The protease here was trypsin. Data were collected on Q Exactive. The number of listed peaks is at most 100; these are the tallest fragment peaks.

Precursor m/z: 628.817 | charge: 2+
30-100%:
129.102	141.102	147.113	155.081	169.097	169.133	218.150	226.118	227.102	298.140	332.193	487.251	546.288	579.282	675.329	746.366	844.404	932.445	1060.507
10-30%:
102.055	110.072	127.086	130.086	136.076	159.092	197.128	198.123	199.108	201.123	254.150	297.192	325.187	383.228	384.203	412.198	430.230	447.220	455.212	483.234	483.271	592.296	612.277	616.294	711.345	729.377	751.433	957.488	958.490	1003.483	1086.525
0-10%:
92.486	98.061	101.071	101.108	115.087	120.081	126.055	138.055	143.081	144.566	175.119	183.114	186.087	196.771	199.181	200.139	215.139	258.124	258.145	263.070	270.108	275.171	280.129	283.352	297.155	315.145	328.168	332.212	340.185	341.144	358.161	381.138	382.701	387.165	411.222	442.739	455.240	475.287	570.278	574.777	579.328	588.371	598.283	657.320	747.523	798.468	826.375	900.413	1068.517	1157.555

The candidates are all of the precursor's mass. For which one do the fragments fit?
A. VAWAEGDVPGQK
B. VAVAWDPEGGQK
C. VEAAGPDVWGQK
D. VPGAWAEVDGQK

Option: D; peptide: VPGAWAEVDGQK. How many b and y ions does each candidate match? 6 for A, 6 for B, 6 for C and 16 for D.

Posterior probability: 99%
Annotation: immonium Q at 101.071, immonium K at 101.108, immonium E at 102.055, y1-H2O at 129.102, y1-NH3 at 130.086, y1 at 147.113, immonium W at 159.092, a2 at 169.133, b2 at 197.128, internal PGA at 226.118, b3 at 254.150, y2-NH3 at 258.145, y2 at 275.171, a4 at 297.192, internal GAW at 315.145, b4 at 325.187, y3 at 332.193, internal WAE at 387.165, internal PGAW at 412.198, y4 at 447.220, internal PGAWA at 483.234, y5 at 546.288, y11-H2O^2 at 570.278, y11^2 at 579.282, internal PGAWAE at 612.277, y6-H2O at 657.320, y6 at 675.329, b7 at 711.345, y7 at 746.366, y8 at 932.445, y9 at 1003.483, y10 at 1060.507, y11 at 1157.555